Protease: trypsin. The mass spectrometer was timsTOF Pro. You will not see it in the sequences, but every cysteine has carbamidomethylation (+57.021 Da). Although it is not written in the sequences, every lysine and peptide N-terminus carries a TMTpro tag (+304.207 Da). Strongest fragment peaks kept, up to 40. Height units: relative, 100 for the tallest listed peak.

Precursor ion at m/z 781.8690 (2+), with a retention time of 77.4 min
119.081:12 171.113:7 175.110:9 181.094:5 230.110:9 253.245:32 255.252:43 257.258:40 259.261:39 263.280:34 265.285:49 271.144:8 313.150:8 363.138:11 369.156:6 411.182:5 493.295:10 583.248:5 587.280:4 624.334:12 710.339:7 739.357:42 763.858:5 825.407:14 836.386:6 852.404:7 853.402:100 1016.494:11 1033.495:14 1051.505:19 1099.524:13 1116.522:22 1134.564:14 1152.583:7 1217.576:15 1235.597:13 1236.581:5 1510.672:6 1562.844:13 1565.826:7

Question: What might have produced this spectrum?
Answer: STMDNPTTTQY [high, 99%]

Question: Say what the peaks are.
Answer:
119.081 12 ?
171.113 7 ?
175.110 9 ?
181.094 5 ?
230.110 9 ?
253.245 32 ?
255.252 43 ?
257.258 40 ?
259.261 39 ?
263.280 34 ?
265.285 49 ?
271.144 8 ?
313.150 8 int NPT
363.138 11 ?
369.156 6 ?
411.182 5 y3
493.295 10 b2
583.248 5 ?
587.280 4 ?
624.334 12 b3
710.339 7 y6
739.357 42 b4
763.858 5 ?
825.407 14 a5
836.386 6 b5-NH3
852.404 7 ?
853.402 100 b5
1016.494 11 ?
1033.495 14 b7-H2O
1051.505 19 b7
1099.524 13 ?
1116.522 22 ?
1134.564 14 ?
1152.583 7 ?
1217.576 15 ?
1235.597 13 b9-H2O
1236.581 5 b9-NH3
1510.672 6 ?
1562.844 13 ?
1565.826 7 ?

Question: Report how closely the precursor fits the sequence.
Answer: Against the calculated m/z of 781.8700, the error is -1.3 ppm.

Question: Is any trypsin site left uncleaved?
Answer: It has none.

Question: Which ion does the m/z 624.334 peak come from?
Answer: The peak at m/z 624.334 is assigned to b3, which represents the first 3 residues (STM), charge 1+.